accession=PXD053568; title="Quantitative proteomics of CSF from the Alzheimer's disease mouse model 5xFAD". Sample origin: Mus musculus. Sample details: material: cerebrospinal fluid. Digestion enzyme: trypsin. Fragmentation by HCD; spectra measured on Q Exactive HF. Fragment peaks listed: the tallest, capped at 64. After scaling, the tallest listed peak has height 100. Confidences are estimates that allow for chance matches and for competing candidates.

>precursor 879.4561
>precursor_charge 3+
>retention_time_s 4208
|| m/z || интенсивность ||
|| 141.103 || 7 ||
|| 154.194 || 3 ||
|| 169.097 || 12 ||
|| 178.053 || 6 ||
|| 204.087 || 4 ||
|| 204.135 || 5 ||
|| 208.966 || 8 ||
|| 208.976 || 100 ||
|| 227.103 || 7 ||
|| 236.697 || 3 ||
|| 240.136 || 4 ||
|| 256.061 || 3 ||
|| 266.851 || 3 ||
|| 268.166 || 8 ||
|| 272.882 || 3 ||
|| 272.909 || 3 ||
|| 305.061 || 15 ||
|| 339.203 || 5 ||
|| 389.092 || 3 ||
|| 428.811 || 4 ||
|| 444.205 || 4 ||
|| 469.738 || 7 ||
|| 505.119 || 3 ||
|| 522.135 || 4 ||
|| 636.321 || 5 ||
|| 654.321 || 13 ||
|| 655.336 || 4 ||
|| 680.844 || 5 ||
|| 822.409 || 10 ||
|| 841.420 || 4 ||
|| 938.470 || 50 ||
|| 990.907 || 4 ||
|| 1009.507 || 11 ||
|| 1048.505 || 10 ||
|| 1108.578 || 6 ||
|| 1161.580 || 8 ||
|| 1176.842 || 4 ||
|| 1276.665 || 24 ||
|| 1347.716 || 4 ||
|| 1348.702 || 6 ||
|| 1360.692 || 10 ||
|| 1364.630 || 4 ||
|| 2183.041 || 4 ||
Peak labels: 141.103 [int PA-28], 169.097 [int PA], 227.103 [int PE], 240.136 [int APA], 268.166 [int PAV], 339.203 [int APAV], 469.738 [y8^2], 654.321 [b6], 680.844 [b13^2], 822.409 [b8], 841.420 [y7], 938.470 [y8], 1009.507 [y9], 1048.505 [b10], 1108.578 [y10], 1161.580 [b11], 1276.665 [y12], 1347.716 [y13], 1360.692 [b13]
Call: SQTHSLPAPEIQAPAVAPPRPQTQD, high, 90%
Molecular formula: C114H182N34O38; Calculated monoisotopic mass: 2635.3354 Da; Precursor error: +4.2 ppm; Species: Mus musculus; Measured neutral mass: 2635.346 Da; Specificity: one end was not made by the enzyme